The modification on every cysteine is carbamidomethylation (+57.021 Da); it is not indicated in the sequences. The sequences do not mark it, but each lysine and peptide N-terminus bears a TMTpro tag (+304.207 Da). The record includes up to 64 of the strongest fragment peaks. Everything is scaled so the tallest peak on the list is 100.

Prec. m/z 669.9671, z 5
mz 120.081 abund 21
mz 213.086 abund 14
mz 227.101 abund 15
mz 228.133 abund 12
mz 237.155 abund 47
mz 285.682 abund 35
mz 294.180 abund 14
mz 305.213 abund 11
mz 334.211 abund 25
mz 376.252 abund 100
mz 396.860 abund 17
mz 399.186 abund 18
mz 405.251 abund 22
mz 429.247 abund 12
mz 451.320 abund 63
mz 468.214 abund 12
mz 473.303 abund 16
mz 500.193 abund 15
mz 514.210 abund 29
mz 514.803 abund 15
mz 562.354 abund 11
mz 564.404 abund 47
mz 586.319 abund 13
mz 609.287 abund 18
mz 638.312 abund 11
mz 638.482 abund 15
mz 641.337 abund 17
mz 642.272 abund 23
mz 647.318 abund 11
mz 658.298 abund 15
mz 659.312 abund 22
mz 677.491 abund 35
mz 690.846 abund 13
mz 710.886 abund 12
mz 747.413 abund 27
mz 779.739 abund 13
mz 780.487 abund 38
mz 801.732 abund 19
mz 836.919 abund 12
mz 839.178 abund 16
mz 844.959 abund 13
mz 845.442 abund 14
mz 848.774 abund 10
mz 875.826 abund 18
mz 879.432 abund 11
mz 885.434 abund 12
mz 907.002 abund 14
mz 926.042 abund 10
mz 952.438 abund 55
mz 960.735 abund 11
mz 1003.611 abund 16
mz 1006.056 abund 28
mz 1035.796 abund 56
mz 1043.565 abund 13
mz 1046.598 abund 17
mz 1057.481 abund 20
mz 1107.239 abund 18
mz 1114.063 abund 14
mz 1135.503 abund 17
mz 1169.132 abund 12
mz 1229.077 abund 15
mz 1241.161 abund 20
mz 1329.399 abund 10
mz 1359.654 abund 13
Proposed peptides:
1. APPPLPPVYSMETETPTAEDIQLLK 90%
Calculated monoisotopic mass: 3344.8075 Da
Explained intensity: 29%
Organism: Homo sapiens
Neutral mass: 3344.799 Da
Order taken from the database: P3-L5, P6-Q22
Ion assignments: 451.32 is y1; 564.40 is y2; 677.49 is y3; 376.25 is b1; 473.30 is b2; 780.49 is b5; 294.18 is int. PPV; 399.19 is int. PTAE; 405.25 is int. PPPL; 514.21 is int. PTAED; 305.21 is whole tag

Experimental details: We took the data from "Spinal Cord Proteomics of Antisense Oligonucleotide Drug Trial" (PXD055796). Species of origin: Homo sapiens. Proteins were cut into peptides with trypsin. Fragment spectra were generated by HCD and measured on Orbitrap Astral.